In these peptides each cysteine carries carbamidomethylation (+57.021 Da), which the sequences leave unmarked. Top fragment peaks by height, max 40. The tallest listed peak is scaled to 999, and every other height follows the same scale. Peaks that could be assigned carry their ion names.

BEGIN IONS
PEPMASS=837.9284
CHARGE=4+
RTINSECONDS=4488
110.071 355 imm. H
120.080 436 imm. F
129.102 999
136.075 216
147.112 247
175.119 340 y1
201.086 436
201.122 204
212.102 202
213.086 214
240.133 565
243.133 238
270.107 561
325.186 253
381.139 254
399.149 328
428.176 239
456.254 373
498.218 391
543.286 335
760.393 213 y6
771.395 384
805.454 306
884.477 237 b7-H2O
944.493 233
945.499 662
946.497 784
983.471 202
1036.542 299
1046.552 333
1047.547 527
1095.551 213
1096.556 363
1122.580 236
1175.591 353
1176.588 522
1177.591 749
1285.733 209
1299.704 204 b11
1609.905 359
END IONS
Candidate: FENLREIGNLLHPSVPISNDEDVDNKVER
Estimated confidence: toss-up, 60%
Next best: none
Observed mass: 3347.684 Da

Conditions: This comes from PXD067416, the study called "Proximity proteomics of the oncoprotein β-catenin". Sample source (organism): Homo sapiens. Sample details: strain: HEK293T; material: cells, streptavidin pull-down of biotinylated proteins; treatment: biotin; dose: 500 µM biotin; time: 3 h biotin labelling; medium: DMEM with 10% fetal bovine serum. enzyme=trypsin. Setup: LTQ Orbitrap Velos, HCD.